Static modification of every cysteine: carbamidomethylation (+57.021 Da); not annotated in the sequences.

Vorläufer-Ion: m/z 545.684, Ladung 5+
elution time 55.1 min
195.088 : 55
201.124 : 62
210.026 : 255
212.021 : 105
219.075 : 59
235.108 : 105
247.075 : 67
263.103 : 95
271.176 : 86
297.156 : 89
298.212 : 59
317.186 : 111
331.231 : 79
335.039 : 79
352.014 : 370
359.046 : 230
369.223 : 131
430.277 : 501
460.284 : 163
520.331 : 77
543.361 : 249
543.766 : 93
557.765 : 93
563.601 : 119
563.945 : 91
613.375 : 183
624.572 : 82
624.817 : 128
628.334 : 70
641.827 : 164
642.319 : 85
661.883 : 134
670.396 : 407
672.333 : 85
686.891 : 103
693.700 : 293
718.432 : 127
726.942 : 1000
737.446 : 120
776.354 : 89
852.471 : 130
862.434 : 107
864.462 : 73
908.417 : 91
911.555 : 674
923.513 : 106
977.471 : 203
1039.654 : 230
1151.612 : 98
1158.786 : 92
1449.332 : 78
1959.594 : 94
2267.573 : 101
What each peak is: 271.18 (y2-NH3); 317.19 (a3); 369.22 (y7^2); 430.28 (y4); 543.36 (y5); 563.60 (b15^3); 641.83 (y12^2); 642.32 (b7-NH3); 672.33 (b12^2); 737.45 (y7); 852.47 (y8); 923.51 (y9); 1151.61 (y11)
Interpretation: TKDGTGVRDYIHVMDLADGHIAALR, 90%
Matched intensity: 23% | Measured neutral mass: 2723.384 Da
Another precursor seems to contribute: AILNSVKPELLQALK (3+), giving 298.21 (b3); 331.23 (y3); 911.56 (y8); 1039.65 (y9)

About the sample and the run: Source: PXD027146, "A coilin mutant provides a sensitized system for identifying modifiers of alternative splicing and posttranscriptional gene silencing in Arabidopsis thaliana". The sample material stems from Arabidopsis thaliana. Recorded for this sample: strain: Col-0; material: seedlings; time: 2 weeks old. The peptides come from proteins digested with trypsin. Fragment spectra were generated by HCD and measured on Q Exactive.